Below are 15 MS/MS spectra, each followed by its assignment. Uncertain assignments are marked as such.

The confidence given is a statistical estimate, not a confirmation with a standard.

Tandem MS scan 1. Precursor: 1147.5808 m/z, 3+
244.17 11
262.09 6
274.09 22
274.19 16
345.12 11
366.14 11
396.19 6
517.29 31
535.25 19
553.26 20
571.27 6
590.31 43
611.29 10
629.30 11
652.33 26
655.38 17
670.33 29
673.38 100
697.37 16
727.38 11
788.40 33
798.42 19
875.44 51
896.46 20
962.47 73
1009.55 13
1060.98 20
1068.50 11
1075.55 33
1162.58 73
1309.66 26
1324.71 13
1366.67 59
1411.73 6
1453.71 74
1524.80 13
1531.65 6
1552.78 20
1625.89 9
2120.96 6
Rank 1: ESGPSLVKPSQTLSLTC(+57.02)TVSGFSLSSN(+0.98)GVGWVR picked at isotope +2 (prob. 0.90)
PTMs: carbamidomethylation on C17 and deamidation on N27
Calculated mass: 3437.7137 Da
Matched peaks: TC(+57.02) internal = 262.09, y_2 = 274.19, y_4 = 517.29, b_6-H2O = 553.26, b_6 = 571.27, b_7-H2O = 652.33, b_7 = 670.33, y_6 = 673.38, b_14-H2O²⁺ = 697.37, y_7 = 788.40, y_8 = 875.44, y_9 = 962.47, y_10 = 1075.55, y_11 = 1162.58, y_12 = 1309.66, b_13 = 1324.71, y_13 = 1366.67, b_14 = 1411.73, y_14 = 1453.71, b_15 = 1524.80, y_15 = 1552.78, b_16 = 1625.89

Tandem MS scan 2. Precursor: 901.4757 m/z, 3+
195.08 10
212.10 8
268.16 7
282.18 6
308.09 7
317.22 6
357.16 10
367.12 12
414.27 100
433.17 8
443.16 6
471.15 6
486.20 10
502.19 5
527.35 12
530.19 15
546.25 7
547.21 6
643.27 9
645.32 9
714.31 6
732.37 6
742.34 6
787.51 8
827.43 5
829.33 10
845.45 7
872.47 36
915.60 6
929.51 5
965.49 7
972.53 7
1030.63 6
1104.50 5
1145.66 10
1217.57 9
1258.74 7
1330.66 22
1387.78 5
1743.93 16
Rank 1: NPN(+0.98)GYLVSIPMQELDDKFIIPGLK (prob. 0.90)
PTMs: deamidation on N3
Calculated mass: 2701.4037 Da
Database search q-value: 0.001
Matched peaks: b_2-NH3 = 195.08, b_2 = 212.10, IPG internal = 268.16, y_3 = 317.22, PMQ internal = 357.16, b_4-NH3 = 367.12, y_4 = 414.27, PN(+0.98)GY internal = 433.17, PMQE internal = 486.20, y_5 = 527.35, b_5-NH3 = 530.19, PN(+0.98)GYL internal = 546.25, b_5 = 547.21, b_6-NH3 = 643.27, PN(+0.98)GYLV internal = 645.32, PMQELD internal = 714.31, b_7-NH3 = 742.34, y_7 = 787.51, y_15²⁺ = 872.47, y_8 = 915.60, y_17²⁺ = 972.53, y_9 = 1030.63, y_10 = 1145.66, y_11 = 1258.74, y_12 = 1387.78, y_15 = 1743.93

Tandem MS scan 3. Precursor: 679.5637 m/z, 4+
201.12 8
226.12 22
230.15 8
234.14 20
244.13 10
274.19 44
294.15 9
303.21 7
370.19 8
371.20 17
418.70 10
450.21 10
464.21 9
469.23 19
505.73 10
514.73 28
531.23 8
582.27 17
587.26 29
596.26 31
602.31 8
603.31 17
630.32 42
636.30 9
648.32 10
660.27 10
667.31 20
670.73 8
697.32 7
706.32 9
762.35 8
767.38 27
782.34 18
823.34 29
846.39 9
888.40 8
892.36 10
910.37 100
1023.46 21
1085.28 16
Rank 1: RPSTSTHC(+57.02)TYISGDKISYEC(+57.02)HSK picked at isotope +1 (prob. 0.99)
PTMs: carbamidomethylation on C8 and carbamidomethylation on C20
Calculated mass: 2713.2224 Da
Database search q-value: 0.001
Matched peaks: IS internal = 201.12, y_2 = 234.14, DK internal = 244.13, y_3 = 371.20, b_8²⁺ = 464.21, b_9-H2O²⁺ = 505.73, b_9²⁺ = 514.73, y_4 = 531.23, b_10-H2O²⁺ = 587.26, b_10²⁺ = 596.26, b_6 = 630.32, y_5 = 660.27, y_13²⁺ = 762.35, b_7 = 767.38, b_14²⁺ = 782.34, y_6 = 823.34, b_15²⁺ = 846.39, y_7-H2O = 892.36, y_7 = 910.37, y_8 = 1023.46

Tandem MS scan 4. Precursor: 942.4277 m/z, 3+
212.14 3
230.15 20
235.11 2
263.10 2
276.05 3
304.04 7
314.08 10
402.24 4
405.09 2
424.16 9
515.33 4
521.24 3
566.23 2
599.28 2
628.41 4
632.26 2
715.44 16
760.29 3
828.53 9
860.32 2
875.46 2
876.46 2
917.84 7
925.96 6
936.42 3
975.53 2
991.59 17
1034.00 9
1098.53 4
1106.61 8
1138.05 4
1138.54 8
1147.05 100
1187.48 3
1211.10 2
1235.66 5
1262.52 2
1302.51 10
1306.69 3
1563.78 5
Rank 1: C(+39.99)C(+57.02)TKPESERMPC(+57.02)AEDYLSLILNR (prob. 0.90)
PTMs: cyclised carbamidomethylation on C1, carbamidomethylation on C2 and carbamidomethylation on C12
Calculated mass: 2824.2652 Da
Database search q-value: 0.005
Matched peaks: TK-H2O internal = 212.14, TK internal = 230.15, a_2 = 276.05, b_2 = 304.04, y_3 = 402.24, b_3 = 405.09, y_4 = 515.33, b_9²⁺ = 566.23, PESER internal = 599.28, y_5 = 628.41, y_6 = 715.44, b_12²⁺ = 760.29, y_7 = 828.53, b_14²⁺ = 860.32, b_15²⁺ = 917.84, y_15²⁺ = 925.96, precursor-H2O³⁺ = 936.42, y_8 = 991.59, y_17²⁺ = 1034.00, y_18²⁺ = 1098.53, y_9 = 1106.61, y_19-H2O²⁺ = 1138.05, y_19-NH3²⁺ = 1138.54, y_19²⁺ = 1147.05, y_20²⁺ = 1211.10, y_10 = 1235.66, y_11 = 1306.69, y_13 = 1563.78

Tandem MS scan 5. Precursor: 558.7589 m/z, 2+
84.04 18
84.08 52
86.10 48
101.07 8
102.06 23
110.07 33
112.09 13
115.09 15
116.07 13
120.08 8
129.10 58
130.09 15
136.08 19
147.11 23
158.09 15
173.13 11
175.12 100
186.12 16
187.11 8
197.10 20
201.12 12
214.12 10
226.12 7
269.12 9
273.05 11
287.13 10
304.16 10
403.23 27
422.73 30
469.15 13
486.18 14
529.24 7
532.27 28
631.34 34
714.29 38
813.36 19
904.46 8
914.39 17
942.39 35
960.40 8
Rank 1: C(+39.99)EGRVEVER (prob. 0.75)
Matched peaks: imm E-H2O = 84.04, imm E = 102.06, imm R-NH3 = 112.09, y_1-NH3 = 158.09, y_1 = 175.12, b_2 = 273.05, y_2-NH3 = 287.13, y_2 = 304.16, y_3 = 403.23, y_7²⁺ = 422.73, b_4-NH3 = 469.15, b_4 = 486.18, y_4 = 532.27, y_5 = 631.34, b_6 = 714.29, b_7 = 813.36, b_8 = 942.39

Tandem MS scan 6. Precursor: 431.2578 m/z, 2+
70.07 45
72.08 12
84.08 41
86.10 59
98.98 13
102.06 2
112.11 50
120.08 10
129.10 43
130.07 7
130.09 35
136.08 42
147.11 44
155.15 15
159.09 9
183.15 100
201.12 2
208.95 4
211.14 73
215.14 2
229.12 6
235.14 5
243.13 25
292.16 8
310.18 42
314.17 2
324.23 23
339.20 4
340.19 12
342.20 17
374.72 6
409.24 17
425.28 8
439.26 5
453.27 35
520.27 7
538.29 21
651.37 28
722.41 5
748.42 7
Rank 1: (+26.02)-LALEVYK (prob. 0.90)
PTMs: an acetaldehyde adduct on the N-terminus
Calculated mass: 860.5008 Da
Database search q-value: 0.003
Matched peaks: imm V = 72.08, imm K-NH3 = 84.08, imm L/I = 86.10, imm E = 102.06, a_1 = 112.11, y_1-H2O = 129.10, y_1-NH3 = 130.09, imm Y = 136.08, y_1 = 147.11, a_2 = 183.15, EV-CO internal = 201.12, b_2 = 211.14, LE-CO internal = 215.14, EV internal = 229.12, LE internal = 243.13, y_2-H2O = 292.16, y_2 = 310.18, ALE internal = 314.17, b_3 = 324.23, LEV internal = 342.20, y_3 = 409.24, a_4 = 425.28, b_4 = 453.27, y_4-H2O = 520.27, y_4 = 538.29, y_5 = 651.37, y_6 = 722.41

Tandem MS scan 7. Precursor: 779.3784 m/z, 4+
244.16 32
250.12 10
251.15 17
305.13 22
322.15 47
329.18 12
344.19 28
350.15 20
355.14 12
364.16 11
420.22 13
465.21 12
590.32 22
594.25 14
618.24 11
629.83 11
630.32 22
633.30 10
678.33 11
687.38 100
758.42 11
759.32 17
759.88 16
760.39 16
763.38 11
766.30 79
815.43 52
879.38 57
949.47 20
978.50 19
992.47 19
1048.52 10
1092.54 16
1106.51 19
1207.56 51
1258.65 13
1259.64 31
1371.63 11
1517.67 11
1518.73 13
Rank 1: IHKPHFC(+57.02)QPLPYPGMSMNYGAPGLASSR picked at isotope +1 (prob. 0.90)
PTMs: carbamidomethylation on C7
Calculated mass: 3112.4834 Da
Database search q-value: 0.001
Matched peaks: b_2 = 251.15, GLAS internal = 329.18, y_7²⁺ = 344.19, y_4 = 420.22, y_6 = 590.32, PGMSMN internal = 618.24, b_10²⁺ = 629.83, b_10²⁺ 13C = 630.32, y_7 = 687.38, y_8 = 758.42, y_9 = 815.43, y_10 = 978.50, b_8 = 1048.52, y_11 = 1092.54, b_10 = 1258.65

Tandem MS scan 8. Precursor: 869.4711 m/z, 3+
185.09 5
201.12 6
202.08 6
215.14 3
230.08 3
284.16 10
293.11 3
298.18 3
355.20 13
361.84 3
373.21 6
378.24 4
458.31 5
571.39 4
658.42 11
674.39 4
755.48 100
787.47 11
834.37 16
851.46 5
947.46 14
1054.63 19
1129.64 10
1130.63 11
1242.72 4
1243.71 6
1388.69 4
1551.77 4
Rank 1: SLTAITMWPGKDSYWLPSLVLAR picked at isotope +1 (prob. 0.90)
PTMs: none
Calculated mass: 2604.3774 Da
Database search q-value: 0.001
Matched peaks: PS internal = 185.09, b_2 = 201.12, LT internal = 215.14, b_3-H2O = 284.16, LPS internal = 298.18, b_4-H2O = 355.20, b_4 = 373.21, y_7²⁺ = 378.24, y_4 = 458.31, y_5 = 571.39, y_6 = 658.42, y_7 = 755.48, y_15²⁺ = 851.46, y_9 = 1054.63, b_13 = 1388.69, b_14 = 1551.77

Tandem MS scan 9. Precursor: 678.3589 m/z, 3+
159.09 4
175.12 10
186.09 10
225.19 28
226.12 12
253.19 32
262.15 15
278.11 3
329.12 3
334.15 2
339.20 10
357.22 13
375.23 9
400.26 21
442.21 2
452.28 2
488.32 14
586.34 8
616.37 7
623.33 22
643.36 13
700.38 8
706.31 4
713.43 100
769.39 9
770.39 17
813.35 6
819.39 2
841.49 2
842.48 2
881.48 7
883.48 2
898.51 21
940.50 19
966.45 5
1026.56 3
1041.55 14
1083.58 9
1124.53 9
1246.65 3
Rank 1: (+26.02)-LLFWGGSYGGAGQPQLISR (prob. 0.90)
PTMs: an acetaldehyde adduct on the N-terminus
Calculated mass: 2032.0530 Da
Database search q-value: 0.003
Matched peaks: imm W = 159.09, y_1 = 175.12, GQ internal = 186.09, a_2 = 225.19, QP internal = 226.12, b_2 = 253.19, y_2 = 262.15, YGG internal = 278.11, FW internal = 334.15, PQL internal = 339.20, y_6²⁺ = 357.22, y_3 = 375.23, b_3 = 400.26, PQLI internal = 452.28, y_4 = 488.32, b_4 = 586.34, y_5 = 616.37, b_5 = 643.36, b_6 = 700.38, y_6 = 713.43, b_7-H2O = 769.39, y_7 = 841.49, y_8-NH3 = 881.48, y_8 = 898.51, y_10 = 1026.56, y_11 = 1083.58, y_12 = 1246.65

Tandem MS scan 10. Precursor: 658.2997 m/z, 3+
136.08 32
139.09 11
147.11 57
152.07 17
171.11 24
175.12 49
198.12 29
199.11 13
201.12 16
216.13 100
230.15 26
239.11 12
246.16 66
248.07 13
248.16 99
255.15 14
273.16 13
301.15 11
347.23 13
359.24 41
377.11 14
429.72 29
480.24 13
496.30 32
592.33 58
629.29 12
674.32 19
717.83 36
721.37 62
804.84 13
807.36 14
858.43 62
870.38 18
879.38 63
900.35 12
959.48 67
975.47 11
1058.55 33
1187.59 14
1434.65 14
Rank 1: unassigned

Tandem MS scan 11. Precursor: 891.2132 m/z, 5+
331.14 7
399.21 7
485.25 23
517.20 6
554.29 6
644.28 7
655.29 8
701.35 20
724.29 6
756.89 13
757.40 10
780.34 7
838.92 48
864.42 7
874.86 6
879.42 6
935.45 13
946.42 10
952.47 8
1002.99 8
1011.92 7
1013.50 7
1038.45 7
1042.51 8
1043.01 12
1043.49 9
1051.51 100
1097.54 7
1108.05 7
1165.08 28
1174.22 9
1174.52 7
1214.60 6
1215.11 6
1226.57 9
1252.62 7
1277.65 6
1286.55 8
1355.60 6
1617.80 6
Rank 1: C(+57.02)LGGEWSRPQDC(+57.02)ISTNC(+57.02)VNLPTFEDAVLTDREKDFYR picked at isotope +3 (prob. 0.80) / C(+57.02)LGGEWSRPQDC(+57.02)ISTN(+0.98)C(+57.02)VNLPTFEDAVLTDREKDFYR picked at isotope +2 (prob. 0.05)
The 1 Da shift has two readings: isotope or deamidation.
Matched peaks (best match): b_3 = 331.14, y_3 = 485.25, b_5 = 517.20, y_17³⁺ = 701.35, y_12²⁺ = 756.89, b_13²⁺ = 780.34, b_8 = 946.42, y_15²⁺ = 952.47, y_16²⁺ = 1002.99, y_7 = 1013.50, y_17-H2O²⁺ = 1042.51, y_17-NH3²⁺ = 1043.01, b_9 = 1043.49, y_17²⁺ = 1051.51, y_18²⁺ = 1108.05, y_19²⁺ = 1165.08, b_20²⁺ = 1174.52, y_20²⁺ = 1214.60, b_11 = 1286.55

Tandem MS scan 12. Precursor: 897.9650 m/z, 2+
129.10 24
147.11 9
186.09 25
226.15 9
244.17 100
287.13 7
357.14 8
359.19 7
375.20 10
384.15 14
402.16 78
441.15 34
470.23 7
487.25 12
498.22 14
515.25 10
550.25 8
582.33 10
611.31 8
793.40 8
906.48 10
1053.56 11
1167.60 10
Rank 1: (+57.02)-AGTDLLNFLSSFIDPK (prob. 0.75)
Matched peaks: y_1-H2O = 129.10, y_1 = 147.11, b_2 = 186.09, y_2-H2O = 226.15, y_2 = 244.17, b_3 = 287.13, y_3 = 359.19, LNF internal = 375.20, b_4-H2O = 384.15, b_4 = 402.16, a_5 = 487.25, b_5 = 515.25, y_7 = 793.40, y_8 = 906.48, y_9 = 1053.56, y_10 = 1167.60

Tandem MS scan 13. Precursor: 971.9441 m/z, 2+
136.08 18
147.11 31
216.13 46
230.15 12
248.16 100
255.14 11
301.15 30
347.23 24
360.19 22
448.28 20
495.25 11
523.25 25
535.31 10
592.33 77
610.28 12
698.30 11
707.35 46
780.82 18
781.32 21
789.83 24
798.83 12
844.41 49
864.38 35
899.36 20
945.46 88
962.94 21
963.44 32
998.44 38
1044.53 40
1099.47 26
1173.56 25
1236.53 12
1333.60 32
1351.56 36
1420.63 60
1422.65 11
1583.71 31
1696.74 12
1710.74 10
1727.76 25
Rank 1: SKGSYSC(+57.02)EVTHDGSTVTK (prob. 0.75)
Matched peaks: imm Y = 136.08, y_1 = 147.11, b_2 = 216.13, y_2-H2O = 230.15, y_2 = 248.16, b_3-H2O = 255.14, y_3 = 347.23, b_4 = 360.19, y_4 = 448.28, a_5 = 495.25, b_5 = 523.25, y_5 = 535.31, y_6 = 592.33, b_6 = 610.28, y_7 = 707.35, b_15-H2O²⁺ = 789.83, b_15²⁺ = 798.83, y_8 = 844.41, y_16²⁺ = 864.38, b_8 = 899.36, y_9 = 945.46, precursor-H2O²⁺ = 962.94, precursor-NH3²⁺ = 963.44, y_10 = 1044.53, b_10 = 1099.47, y_11 = 1173.56, b_11 = 1236.53, y_12 = 1333.60, b_12 = 1351.56, y_13 = 1420.63, y_14 = 1583.71, y_16-NH3 = 1710.74, y_16 = 1727.76

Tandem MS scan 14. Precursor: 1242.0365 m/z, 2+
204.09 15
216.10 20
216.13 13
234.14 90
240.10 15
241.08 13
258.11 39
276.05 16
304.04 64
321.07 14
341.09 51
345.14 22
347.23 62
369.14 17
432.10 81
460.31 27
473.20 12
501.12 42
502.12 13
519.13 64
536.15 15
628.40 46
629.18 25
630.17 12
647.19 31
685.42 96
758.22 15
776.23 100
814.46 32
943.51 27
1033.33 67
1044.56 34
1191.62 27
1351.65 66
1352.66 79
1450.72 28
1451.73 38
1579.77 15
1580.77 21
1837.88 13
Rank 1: C(+39.99)C(+57.02)QSQEQEVC(+57.02)FTEEGPALISK (prob. 0.90)
PTMs: cyclised carbamidomethylation on C1, carbamidomethylation on C2 and carbamidomethylation on C10
Calculated mass: 2482.0451 Da
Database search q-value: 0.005
Matched peaks: QS internal = 216.10, y_2-H2O = 216.13, y_2 = 234.14, QE-H2O internal = 240.10, QE internal = 258.11, a_2 = 276.05, b_2 = 304.04, SQE internal = 345.14, y_3 = 347.23, b_3 = 432.10, y_4 = 460.31, QSQE internal = 473.20, b_4-H2O = 501.12, b_4 = 519.13, y_6 = 628.40, b_5-H2O = 629.18, b_5 = 647.19, y_7 = 685.42, b_6-H2O = 758.22, b_6 = 776.23, y_8 = 814.46, y_9 = 943.51, b_8 = 1033.33, y_10 = 1044.56, y_11 = 1191.62, y_12 = 1351.65, y_12 13C = 1352.66, y_13 = 1450.72, y_13 13C = 1451.73, y_14 = 1579.77, y_14 13C = 1580.77

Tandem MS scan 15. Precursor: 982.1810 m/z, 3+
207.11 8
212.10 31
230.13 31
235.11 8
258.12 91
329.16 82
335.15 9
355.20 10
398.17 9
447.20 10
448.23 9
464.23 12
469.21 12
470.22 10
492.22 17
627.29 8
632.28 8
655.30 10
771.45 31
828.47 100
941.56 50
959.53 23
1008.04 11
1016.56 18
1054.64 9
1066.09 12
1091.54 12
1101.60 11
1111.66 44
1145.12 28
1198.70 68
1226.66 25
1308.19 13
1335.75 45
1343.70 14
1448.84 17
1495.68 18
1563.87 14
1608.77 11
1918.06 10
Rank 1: AWAYYSAVNPEKDIHSGLIGPLLIC(+57.02)R picked at isotope +1 (prob. 0.99)
PTMs: carbamidomethylation on C25
Calculated mass: 2942.5113 Da
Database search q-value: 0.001
Matched peaks: AY-CO internal = 207.11, NP internal = 212.10, a_2 = 230.13, AY internal = 235.11, b_2 = 258.12, b_3 = 329.16, y_2 = 335.15, PEK internal = 355.20, y_3 = 448.23, a_4 = 464.23, PEKD internal = 470.22, b_4 = 492.22, y_6 = 771.45, y_7 = 828.47, y_8 = 941.56, y_17²⁺ = 959.53, y_18-NH3²⁺ = 1008.04, y_18²⁺ = 1016.56, y_9 = 1054.64, y_19²⁺ = 1066.09, y_20²⁺ = 1101.60, y_10 = 1111.66, y_21²⁺ = 1145.12, y_11 = 1198.70, y_22²⁺ = 1226.66, y_23²⁺ = 1308.19, y_12 = 1335.75, y_24²⁺ = 1343.70, y_13 = 1448.84, b_13 = 1495.68, y_14 = 1563.87, b_14 = 1608.77, y_17 = 1918.06

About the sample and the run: Protein digestion was performed with trypsin.